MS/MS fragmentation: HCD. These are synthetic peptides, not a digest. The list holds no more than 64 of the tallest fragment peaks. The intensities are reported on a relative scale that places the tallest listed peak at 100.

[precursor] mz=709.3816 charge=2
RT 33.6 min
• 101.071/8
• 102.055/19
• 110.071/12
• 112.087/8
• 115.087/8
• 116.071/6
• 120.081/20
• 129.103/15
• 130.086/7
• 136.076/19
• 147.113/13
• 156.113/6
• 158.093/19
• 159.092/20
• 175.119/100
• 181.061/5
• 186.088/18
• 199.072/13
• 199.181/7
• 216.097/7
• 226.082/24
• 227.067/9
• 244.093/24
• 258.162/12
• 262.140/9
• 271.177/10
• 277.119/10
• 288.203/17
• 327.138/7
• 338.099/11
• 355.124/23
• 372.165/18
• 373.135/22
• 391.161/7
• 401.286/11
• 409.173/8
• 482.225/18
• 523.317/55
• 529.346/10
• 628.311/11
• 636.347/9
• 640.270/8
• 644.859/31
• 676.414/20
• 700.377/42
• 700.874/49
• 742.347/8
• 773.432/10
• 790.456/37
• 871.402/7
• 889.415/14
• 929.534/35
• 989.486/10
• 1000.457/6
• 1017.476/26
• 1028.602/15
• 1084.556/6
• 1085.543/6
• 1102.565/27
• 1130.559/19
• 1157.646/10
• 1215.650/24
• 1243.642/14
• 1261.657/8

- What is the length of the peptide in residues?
  Length: 11 residues.

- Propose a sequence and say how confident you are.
  ENEVRNFQLLR
Assignment confidence: 0.99

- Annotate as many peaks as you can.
  101.07 (imm(Q)), 102.06 (a1), 112.09 (imm(R-NH3)), 120.08 (imm(F)), 158.09 (y1-NH3), 175.12 (y1), 216.10 (a2), 226.08 (b2-H2O), 227.07 (b2-NH3), 244.09 (b2), 271.18 (y2-NH3), 288.20 (y2), 355.12 (b3-H2O), 373.14 (b3), 401.29 (y3), 523.32 (y8^2), 529.35 (y4), 628.31 (b5), 636.35 (y10-NH3^2), 644.86 (y10^2), 676.41 (y5), 700.38 (precursor-H2O^2), 700.87 (precursor-NH3^2), 742.35 (b6), 773.43 (y6-NH3), 790.46 (y6), 871.40 (b7-H2O), 889.42 (b7), 929.53 (y7-NH3), 989.49 (a8), 1000.46 (b8-NH3), 1017.48 (b8), 1028.60 (y8-NH3), 1102.57 (a9), 1130.56 (b9), 1157.65 (y9-NH3), 1215.65 (a10), 1243.64 (b10)

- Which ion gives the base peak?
  The peak at m/z 175.119 comes from y1, that is, the last residue (R), charge 1+.

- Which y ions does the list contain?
  y1, y2, y3, y4, y5, y6, y8 and y10.

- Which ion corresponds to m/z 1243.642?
  That's b10 at m/z 1243.642, in other words the first 10 residues (ENEVRNFQLL), charge 1+.

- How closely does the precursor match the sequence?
  Theoretical m/z = 709.3810, thus error = +0.9 ppm.